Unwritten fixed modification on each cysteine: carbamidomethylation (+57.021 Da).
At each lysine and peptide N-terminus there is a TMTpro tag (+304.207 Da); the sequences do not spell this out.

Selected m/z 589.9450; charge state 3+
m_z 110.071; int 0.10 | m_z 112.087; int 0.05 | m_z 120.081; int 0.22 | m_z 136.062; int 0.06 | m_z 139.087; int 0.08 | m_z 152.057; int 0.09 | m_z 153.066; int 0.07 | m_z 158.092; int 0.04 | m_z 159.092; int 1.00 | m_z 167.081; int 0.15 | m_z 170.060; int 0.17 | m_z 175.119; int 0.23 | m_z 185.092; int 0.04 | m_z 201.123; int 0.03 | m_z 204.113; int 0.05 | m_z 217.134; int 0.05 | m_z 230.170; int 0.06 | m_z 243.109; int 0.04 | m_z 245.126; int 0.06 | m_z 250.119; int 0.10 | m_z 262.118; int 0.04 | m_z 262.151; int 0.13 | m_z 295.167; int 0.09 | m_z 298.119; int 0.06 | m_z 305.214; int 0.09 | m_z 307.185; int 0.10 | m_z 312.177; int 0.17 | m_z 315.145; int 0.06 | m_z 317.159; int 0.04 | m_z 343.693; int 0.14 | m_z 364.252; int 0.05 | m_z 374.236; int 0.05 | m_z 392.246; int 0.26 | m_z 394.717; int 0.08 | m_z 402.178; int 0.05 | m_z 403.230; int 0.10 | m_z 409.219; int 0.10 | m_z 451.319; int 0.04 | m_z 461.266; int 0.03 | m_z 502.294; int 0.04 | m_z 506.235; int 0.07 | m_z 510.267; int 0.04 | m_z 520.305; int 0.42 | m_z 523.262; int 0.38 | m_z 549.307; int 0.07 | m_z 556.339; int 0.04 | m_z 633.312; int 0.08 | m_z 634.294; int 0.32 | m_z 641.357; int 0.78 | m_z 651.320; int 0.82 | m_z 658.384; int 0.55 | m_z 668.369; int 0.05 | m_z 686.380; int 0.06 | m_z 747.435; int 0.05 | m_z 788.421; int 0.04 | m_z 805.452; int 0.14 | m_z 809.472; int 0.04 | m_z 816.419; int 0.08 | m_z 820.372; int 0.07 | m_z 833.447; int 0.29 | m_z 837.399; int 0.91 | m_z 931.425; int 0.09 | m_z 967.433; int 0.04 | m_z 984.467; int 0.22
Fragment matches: 175.12 is y1 +R; 262.15 is y2 +S; 409.22 is y3 +F; 523.26 is y4 +N; 651.32 is y5 +Q; 837.40 is y6 +W; 984.47 is y7 +F; 392.25 is b1 +S; 520.31 is b2 +Q; 931.43 is b5 +S[Phospho]PF; 158.09 is y1-NH3; 245.13 is y2-NH3; 506.24 is y4-NH3; 633.31 is y5-H2O; 634.29 is y5-NH3; 317.16 is y5-H2O 2+; 820.37 is y6-NH3; 967.43 is y7-NH3; 502.29 is b2-H2O; 686.38 is b4-H3PO4; 833.45 is b5-H3PO4; 364.25 is a1; 243.11 is internal QN; 262.12 is internal NF; 315.15 is internal WQ; 112.09 is imm. R-NH3; 120.08 is imm. F; 159.09 is imm. W; 305.21 is tag ion
Suggested sequence: SQS[Phospho]PFWQNFSR - firm, 99%
Chemical formula: C71[13C]7H112N19[15N]2O24P
Calculated monoisotopic mass: 1766.8102 Da
Mass error: +1.7 ppm
Bond coverage: 9 of 10
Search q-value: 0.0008
Residues whose order the peaks leave open: S3-P4

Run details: The material is from Rattus norvegicus. Conditions of this sample: material: hippocampus; time: young adult (8 weeks old at start); extract: phosphopeptide enrichment; tmt mix: ethanol gavage and water gavage rats; fraction: 10. The proteins had been digested by trypsin. The instrument used was Q Exactive HF.